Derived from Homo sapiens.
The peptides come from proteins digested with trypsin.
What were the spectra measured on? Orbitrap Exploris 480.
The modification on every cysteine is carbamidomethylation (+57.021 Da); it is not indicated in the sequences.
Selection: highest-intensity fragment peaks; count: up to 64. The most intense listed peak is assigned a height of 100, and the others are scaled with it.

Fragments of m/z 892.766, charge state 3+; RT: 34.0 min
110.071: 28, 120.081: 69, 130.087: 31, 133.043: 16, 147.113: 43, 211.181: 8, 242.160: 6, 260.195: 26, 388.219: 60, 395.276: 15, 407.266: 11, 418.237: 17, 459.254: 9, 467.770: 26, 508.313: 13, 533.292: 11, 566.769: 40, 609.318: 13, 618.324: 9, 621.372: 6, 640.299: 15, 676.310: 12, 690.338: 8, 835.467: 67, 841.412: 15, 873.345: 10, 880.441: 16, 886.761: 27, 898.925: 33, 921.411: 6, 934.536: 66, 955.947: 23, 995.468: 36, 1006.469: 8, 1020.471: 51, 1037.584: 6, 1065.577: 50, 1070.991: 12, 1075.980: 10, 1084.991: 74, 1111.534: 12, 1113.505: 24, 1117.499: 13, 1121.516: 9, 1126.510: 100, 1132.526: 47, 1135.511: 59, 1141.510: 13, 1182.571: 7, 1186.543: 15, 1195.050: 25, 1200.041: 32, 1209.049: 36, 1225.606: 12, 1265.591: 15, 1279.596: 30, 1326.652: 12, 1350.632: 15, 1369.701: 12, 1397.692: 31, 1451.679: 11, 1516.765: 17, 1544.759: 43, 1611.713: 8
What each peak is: y1 +K (147.113) | y2 +L (260.195) | y3 +F (407.266) | y4 +T (508.313) | y7 +NEE (880.441) | y8 +D (995.468) | y9 +H (1132.526) | y9^2 (566.769) | y10 +F (1279.596) | y10^2 (640.299) | y11 +A (1350.632) | y12 +T (1451.679) | y13 +C (1611.713) | y15^2 +VM (921.411) | y19^2 (1141.510) | b3 +[Delta:H(2)C(2)]-LVR (395.276) | b5 +PE (621.372) | b7 +VD (835.467) | b7^2 (418.237) | b8 +V (934.536) | b8^2 (467.770) | b9 +M (1065.577) | b9^2 (533.292) | b10 +C (1225.606) | b11 +T (1326.652) | b12 +A (1397.692) | b13 +F (1544.759) | b14^2 +H (841.412) | b15^2 +D (898.925) | b16^2 +N (955.947) | b17^2 +E (1020.471) | b18^2 +E (1084.991) | b19^2 +T (1135.511) | b20^2 +F (1209.049) | b21^2 +L (1265.591) | y1-NH3 (130.087) | b8-NH3^2 (459.254) | b12-H2O^2 (690.338) | b18-H2O^2 (1075.980) | b19-H2O^2 (1126.510) | b20-H2O^2 (1200.041) | a2 (211.181) | a9 (1037.584) | a12 (1369.701) | a13 (1516.765) | p-H2O^3 (886.761) | H immonium (110.071) | F immonium (120.081) | C(cam) immonium (133.043)
Peptide: [Delta:H(2)C(2)]-LVRPEVDVMCTAFHDNEETFLK
Posterior probability: 35%
Could also be: none found
Precursor neutral mass: 2675.276 Da